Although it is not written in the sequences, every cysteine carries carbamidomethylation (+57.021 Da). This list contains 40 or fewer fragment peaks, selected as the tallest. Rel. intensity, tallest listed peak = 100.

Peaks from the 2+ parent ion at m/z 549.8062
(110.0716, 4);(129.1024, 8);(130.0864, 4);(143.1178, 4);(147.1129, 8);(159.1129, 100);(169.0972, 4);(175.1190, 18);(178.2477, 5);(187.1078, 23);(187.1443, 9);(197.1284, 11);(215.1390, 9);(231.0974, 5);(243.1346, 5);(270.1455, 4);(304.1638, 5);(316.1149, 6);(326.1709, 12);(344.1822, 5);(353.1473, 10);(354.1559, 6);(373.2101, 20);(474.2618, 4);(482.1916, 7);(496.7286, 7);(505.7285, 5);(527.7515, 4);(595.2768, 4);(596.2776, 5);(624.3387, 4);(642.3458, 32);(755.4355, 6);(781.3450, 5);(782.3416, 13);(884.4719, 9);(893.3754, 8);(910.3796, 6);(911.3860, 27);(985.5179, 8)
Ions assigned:
147.1129  y1 +K
373.2101  y3 +PE
642.3458  y6 +PAT
755.4355  y7 +L
884.4719  y8 +E
985.5179  y9 +T
215.1390  b2 +IT
344.1822  b3 +E
129.1024  y1-H2O
130.0864  y1-NH3
624.3387  y6-H2O
197.1284  b2-H2O
326.1709  b3-H2O
187.1443  a2
270.1455  internal PAT
Possible peptides:
- ITELPATPEK - very strong
Modified residues: none
Molecular formula: C49H83N11O17
Calculated monoisotopic mass: 1097.5968 Da
Precursor error: +0.9 ppm
Explained intensity: 34%
Bond coverage: 6 of 9
Observed mass: 1097.598 Da

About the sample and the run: The biological material was derived from Moorella thermoacetica ATCC 39073. Recorded for this sample: strain: ATCC 39073. Proteins were subjected to digestion with trypsin. Acquisition: HCD on Orbitrap Fusion Lumos.